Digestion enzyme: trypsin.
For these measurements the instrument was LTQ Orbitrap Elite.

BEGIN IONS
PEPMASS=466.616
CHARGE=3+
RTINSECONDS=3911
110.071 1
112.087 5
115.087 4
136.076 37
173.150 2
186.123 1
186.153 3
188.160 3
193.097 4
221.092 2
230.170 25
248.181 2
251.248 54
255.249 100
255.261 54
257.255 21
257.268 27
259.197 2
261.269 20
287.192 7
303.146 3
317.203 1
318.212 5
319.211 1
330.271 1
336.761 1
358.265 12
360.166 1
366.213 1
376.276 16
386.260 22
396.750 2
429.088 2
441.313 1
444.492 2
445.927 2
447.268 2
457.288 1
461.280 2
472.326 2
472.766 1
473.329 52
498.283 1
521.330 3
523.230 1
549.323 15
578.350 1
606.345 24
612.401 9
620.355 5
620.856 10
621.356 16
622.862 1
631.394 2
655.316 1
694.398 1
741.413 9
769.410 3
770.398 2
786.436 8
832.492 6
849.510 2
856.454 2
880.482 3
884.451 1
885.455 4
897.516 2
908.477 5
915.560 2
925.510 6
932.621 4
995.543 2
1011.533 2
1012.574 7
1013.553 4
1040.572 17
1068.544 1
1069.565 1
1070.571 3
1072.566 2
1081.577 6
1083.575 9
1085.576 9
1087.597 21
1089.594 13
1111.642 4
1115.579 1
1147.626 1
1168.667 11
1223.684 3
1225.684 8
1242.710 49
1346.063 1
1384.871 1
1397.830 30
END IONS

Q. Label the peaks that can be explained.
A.
immonium R-NH3 112.087
immonium Y 136.076
intact tag 230.170
a1 259.197
b1 287.192
a2 358.265
y1 376.276
b2 386.260
y4++ 396.750
y2 473.329
y6-NH3++ 498.283
a3 521.330
b3 549.323
a4 578.350
b4 606.345
y3-NH3 612.401
a5 741.413
b5 769.410
y5-NH3 832.492
y5 849.510
a6 897.516
b6-NH3 908.477
b6 925.510
y6-NH3 995.543
y6 1012.574
y7 1111.642
prec 1397.830

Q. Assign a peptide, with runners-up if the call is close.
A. [+229.1629]-GVYGYRPK[+229.1629] (near certain)

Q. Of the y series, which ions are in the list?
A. y1, y2, y4, y5, y6 and y7.

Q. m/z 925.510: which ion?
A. Ion b6 is the peak at m/z 925.510: the first 6 residues (GVYGYR), charge 1+.

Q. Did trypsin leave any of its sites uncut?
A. Zero.

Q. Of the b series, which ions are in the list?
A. b1, b2, b3, b4, b5 and b6.